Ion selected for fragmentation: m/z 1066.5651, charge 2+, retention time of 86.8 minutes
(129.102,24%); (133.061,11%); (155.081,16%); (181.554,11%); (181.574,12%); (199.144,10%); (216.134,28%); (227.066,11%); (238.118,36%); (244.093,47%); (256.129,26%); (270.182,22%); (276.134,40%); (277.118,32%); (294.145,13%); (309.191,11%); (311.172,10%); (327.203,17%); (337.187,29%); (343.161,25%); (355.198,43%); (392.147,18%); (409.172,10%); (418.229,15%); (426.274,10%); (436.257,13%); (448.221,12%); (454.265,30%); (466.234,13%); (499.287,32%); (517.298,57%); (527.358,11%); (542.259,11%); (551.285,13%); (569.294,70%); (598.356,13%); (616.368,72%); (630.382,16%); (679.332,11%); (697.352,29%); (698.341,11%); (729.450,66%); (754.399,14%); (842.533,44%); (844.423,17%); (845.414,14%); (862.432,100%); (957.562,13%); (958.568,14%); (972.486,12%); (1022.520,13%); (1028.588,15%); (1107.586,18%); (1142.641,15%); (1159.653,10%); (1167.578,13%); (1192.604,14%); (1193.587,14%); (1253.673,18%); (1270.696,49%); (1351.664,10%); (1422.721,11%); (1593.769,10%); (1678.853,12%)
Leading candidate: TTSKVVIIDANQPGTVVDQF, 99%
Molecular formula: C94H154N24O32
Calculated mass: 2131.1161 Da
Explained intensity: 67%
Bond coverage: 10 of 19
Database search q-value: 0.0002
Precursor neutral mass: 2131.116 Da
Residues whose order the peaks leave open: T1-K4, A10-N11, P13-V17, Q19-F20
Fragment annotation: y(2) (294.15); y(3) (409.17); y(8) (862.43); b(4) (418.23); b(5) (517.30); b(6) (616.37); b(7) (729.45); b(8) (842.53); b(9) (957.56); b(11) (1142.64); b(12) (1270.70); y(2)-18 (276.13); y(2)-17 (277.12); y(3)-17 (392.15); y(8)-18 (844.42); y(9)-18 (972.49); b(5)-18 (499.29); b(6)-18 (598.36); b(12)-17 (1253.67); int PG (155.08); int VV (199.14); int SK (216.13); int PGT-18 (238.12); int DQ (244.09); int PGT (256.13); int VDQ (343.16); int PGTV (355.20); int PGTVV (454.27); int PGTVVD (569.29); b(9) iso1 (958.57)

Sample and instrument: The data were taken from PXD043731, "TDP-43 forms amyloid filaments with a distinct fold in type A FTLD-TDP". This one is from Homo sapiens. The protein sample was treated with chymotrypsin for digestion. These are HCD spectra acquired on Orbitrap Eclipse.